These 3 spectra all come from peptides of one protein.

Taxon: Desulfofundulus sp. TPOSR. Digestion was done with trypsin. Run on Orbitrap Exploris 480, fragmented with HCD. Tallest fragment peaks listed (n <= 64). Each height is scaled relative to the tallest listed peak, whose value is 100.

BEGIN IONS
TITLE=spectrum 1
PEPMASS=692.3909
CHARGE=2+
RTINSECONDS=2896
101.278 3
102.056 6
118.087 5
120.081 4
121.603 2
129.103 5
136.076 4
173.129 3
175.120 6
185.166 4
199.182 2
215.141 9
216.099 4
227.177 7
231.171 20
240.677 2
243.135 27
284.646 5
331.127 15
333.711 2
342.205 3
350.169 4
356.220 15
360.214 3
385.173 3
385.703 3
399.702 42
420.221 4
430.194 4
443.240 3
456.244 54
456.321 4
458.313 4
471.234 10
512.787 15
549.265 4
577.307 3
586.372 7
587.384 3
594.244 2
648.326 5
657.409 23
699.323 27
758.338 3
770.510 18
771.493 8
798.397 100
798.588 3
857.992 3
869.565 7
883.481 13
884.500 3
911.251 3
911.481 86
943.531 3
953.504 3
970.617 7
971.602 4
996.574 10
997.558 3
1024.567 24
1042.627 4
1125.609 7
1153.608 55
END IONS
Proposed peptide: RGDAAPMVILELV
Confidence in the match: 99%
Peaks accounted for: 102.06 [Imm-E], 118.09 [y1], 199.18 [int IL-CO], 215.14 [int LE-CO], 227.18 [int IL], 231.17 [y2], 243.14 [int LE], 284.65 [b6(2+)], 342.21 [y3-H2O], 350.17 [b7(2+)], 356.22 [int ILE], 360.21 [y3], 399.70 [b8(2+)], 443.24 [a5], 456.24 [b9(2+)], 471.23 [b5], 512.79 [b10(2+)], 577.31 [b11(2+)], 699.32 [b7], 798.40 [b8], 883.48 [a9], 911.48 [b9], 996.57 [a10], 1024.57 [b10], 1125.61 [a11], 1153.61 [b11]
Likely also present: TNDVAGDGTTTATVLAQAIVR, charge 3, m/z 692.03; its peaks: 175.12 [y1], 216.10 [b2], 331.13 [b3], 430.19 [b4], 458.31 [y4], 586.37 [y5], 657.41 [y6], 869.57 [y8]

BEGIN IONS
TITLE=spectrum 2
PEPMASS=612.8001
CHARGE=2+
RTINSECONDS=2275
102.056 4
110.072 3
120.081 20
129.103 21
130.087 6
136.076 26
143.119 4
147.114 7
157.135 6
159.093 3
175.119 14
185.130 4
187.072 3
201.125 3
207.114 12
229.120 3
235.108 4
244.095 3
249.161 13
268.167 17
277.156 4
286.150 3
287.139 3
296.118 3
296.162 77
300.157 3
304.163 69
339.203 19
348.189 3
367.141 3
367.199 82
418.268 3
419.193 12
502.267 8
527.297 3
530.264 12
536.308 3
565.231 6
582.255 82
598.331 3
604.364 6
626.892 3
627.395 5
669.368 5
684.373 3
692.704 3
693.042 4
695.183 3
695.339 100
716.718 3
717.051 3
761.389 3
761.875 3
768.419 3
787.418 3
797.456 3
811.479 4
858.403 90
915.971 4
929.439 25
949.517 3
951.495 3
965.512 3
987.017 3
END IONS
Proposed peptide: [Gln->pyro-Glu]-QALAYIYDER
Confidence in the match: 99%
Peaks accounted for: 102.06 [Imm-E], 136.08 [Imm-Y], 157.14 [int AL-CO], 175.12 [y1], 185.13 [int AL], 207.11 [int AY-CO], 235.11 [int AY], 249.16 [int YI-CO], 268.17 [a3], 277.16 [int YI], 286.15 [y2-H2O], 287.14 [y2-NH3], 296.16 [b3], 304.16 [y2], 339.20 [a4], 367.20 [b4], 419.19 [y3], 502.27 [a5], 530.26 [b5], 565.23 [y4-NH3], 582.26 [y4], 695.34 [y5], 858.40 [y6], 929.44 [y7]

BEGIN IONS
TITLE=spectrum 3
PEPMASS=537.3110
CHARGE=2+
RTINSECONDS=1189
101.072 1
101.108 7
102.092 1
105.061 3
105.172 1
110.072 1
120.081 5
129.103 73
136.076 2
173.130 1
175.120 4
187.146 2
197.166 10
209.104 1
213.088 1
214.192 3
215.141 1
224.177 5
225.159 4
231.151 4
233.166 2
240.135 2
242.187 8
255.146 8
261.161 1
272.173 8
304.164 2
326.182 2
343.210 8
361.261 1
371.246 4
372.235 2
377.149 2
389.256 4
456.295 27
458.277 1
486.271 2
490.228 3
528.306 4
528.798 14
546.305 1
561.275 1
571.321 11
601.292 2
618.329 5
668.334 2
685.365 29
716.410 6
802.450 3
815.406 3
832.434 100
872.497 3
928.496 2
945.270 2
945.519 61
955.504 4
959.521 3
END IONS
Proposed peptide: KLFNDLAPR
Confidence in the match: 99%
Peaks accounted for: 101.11 [a1], 120.08 [Imm-F], 175.12 [y1], 214.19 [a2], 224.18 [b2-H2O], 225.16 [b2-NH3], 233.17 [int LF-CO], 242.19 [b2], 255.15 [y2-NH3], 261.16 [int LF], 272.17 [y2], 326.18 [y3-NH3], 343.21 [y3], 361.26 [a3], 371.25 [b3-H2O], 377.15 [int FND], 389.26 [b3], 456.30 [y4], 486.27 [b4-NH3], 490.23 [int LFND], 528.31 [parent-H2O(2+)], 528.80 [parent-NH3(2+)], 571.32 [y5], 618.33 [b5], 668.33 [y6-NH3], 685.37 [y6], 802.45 [b7], 815.41 [y7-NH3], 832.43 [y7], 928.50 [y8-NH3], 945.52 [y8]

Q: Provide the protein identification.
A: Large ribosomal subunit protein bL17 (rplQ, A0A1M6GAK4, Desulfofundulus thermosubterraneus).

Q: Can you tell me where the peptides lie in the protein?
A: QALAYIYDER (61-70), KLFNDLAPR (74-82), RGDAAPMVILELV (100-112).

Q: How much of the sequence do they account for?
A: 32 of 112 residues (29%).